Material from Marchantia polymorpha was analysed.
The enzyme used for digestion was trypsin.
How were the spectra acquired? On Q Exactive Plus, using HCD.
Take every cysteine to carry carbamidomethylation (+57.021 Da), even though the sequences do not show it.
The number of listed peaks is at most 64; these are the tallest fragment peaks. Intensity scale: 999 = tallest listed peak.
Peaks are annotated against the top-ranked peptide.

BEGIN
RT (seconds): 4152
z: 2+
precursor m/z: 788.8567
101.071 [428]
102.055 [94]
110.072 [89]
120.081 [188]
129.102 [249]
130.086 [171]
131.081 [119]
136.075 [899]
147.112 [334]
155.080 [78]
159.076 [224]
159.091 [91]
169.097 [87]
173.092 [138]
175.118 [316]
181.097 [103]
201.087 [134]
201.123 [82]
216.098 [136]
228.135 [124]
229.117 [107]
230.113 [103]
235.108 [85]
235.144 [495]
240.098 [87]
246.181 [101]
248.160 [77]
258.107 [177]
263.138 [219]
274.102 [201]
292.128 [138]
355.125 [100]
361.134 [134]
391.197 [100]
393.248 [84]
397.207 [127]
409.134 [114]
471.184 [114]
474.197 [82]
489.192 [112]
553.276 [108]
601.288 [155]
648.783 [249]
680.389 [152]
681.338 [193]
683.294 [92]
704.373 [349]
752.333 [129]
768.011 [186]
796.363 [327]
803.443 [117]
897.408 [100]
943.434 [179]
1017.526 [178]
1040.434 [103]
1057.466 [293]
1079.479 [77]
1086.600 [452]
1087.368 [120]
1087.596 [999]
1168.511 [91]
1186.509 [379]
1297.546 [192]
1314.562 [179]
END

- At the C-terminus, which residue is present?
  That is lysine (K).

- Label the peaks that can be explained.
  y1+ +K at 147.112; y2+ +V at 246.181; y3+ +F at 393.248; y4+ +C at 553.276; y5+ +Q at 681.338; y6+ +D at 796.363; y7+ +F at 943.434; y8+ +N at 1057.466; y9+ +E at 1186.509; y10+ +Q at 1314.562; b2+ +VY at 263.138; b3+ +Q at 391.197; y1-H2O+ at 129.102; y1-NH3+ at 130.086; y8-NH3+ at 1040.434; y9-H2O+ at 1168.511; y10-NH3+ at 1297.546; y10-H2O++ at 648.783; a2+ at 235.144; immonium Q at 101.071; immonium E at 102.055; immonium F at 120.081; immonium Y at 136.075

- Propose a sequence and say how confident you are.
  1) VYQENFDQCFVK: 0.99

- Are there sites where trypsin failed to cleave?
  No missed cleavages.